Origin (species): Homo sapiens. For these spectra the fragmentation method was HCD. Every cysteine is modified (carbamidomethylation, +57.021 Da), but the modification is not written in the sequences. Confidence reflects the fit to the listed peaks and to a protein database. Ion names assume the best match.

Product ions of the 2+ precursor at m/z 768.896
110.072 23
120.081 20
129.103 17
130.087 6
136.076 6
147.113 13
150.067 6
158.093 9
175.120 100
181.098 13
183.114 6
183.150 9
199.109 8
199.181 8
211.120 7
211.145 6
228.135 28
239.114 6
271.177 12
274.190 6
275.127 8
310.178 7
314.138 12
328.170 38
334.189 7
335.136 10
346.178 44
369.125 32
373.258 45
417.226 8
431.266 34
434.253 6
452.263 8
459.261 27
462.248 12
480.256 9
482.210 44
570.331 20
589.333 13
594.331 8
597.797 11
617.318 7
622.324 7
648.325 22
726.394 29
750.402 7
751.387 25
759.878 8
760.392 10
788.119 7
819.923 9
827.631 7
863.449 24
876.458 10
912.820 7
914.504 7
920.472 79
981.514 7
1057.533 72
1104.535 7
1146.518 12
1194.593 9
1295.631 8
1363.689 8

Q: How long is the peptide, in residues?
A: The peptide has 14 residues.

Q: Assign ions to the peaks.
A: 175.120 -> y1; 274.190 -> y2; 373.258 -> y3; 589.333 -> y5; 726.394 -> y6; 863.449 -> y7; 920.472 -> y8; 1057.533 -> y9; 1194.593 -> y10; 597.797 -> y10(2+); 1295.631 -> y11; 648.325 -> y11(2+); 480.256 -> b5; 617.318 -> b6; 158.093 -> y1-NH3; 462.248 -> b5-H2O; 1146.518 -> b11-H2O; 452.263 -> a5; 760.392 -> precursor-NH3(2+); 211.120 -> TH-CO internal; 239.114 -> TH internal; 275.127 -> HH internal; 110.072 -> immonium H

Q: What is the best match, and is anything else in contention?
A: GAITHHGHHTDVVR (very high)

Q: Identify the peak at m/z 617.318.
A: The signal at m/z 617.318 corresponds to b6, namely the first 6 residues (GAITHH), charge 1+.

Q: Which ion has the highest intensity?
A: The identity of the m/z 175.120 peak is y1: the last residue (R), charge 1+.

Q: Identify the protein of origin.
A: Armadillo repeat-containing protein 6 (ARMC6, Q6NXE6), residues 227 to 240.